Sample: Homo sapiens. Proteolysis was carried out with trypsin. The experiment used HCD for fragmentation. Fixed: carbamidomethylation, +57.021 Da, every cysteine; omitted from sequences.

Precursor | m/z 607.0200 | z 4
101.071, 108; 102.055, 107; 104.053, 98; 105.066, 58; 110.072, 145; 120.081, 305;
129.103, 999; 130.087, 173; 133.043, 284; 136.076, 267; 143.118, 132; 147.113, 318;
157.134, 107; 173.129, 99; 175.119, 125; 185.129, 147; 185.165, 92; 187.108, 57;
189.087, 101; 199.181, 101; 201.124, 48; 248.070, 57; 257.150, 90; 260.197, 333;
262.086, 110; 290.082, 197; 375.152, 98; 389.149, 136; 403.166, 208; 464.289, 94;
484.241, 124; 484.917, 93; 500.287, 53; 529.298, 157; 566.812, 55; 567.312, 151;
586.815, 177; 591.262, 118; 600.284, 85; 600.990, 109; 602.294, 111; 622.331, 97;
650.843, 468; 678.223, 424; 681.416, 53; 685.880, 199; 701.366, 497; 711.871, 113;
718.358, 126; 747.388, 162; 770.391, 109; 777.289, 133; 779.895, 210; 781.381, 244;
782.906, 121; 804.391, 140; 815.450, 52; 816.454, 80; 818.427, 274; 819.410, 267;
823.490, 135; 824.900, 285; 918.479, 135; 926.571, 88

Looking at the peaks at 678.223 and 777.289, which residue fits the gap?
Observed 99.066, residue mass 99.068, matched to valine (V).

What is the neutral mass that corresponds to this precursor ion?
The neutral mass is 2424.051 Da, from (m/z − 1.00728) × 4.

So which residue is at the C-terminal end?
K (lysine).

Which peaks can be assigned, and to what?
147.11: y1; 681.42: y6; 823.49: y8; 529.30: y10++; 586.82: y11++; 622.33: y12++; 650.84: y13++; 701.37: y14++; 781.38: y15++; 824.90: y16++; 290.08: b2; 403.17: b3; 678.22: b5; 777.29: b6; 129.10: y1-H2O; 130.09: y1-NH3; 201.12: y2-NH3; 133.04: a1; 262.09: a2; 187.11: internal VS; 248.07: internal SC; 389.15: internal LCD; 102.06: imm(E); 110.07: imm(H); 136.08: imm(Y)

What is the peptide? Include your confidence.
CELCDVSCTGADAYAAHIRGAK
Est. probability: 90%
Other contenders: none found

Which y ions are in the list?
y1, y6, y8, y10, y11, y12, y13, y14, y15 and y16.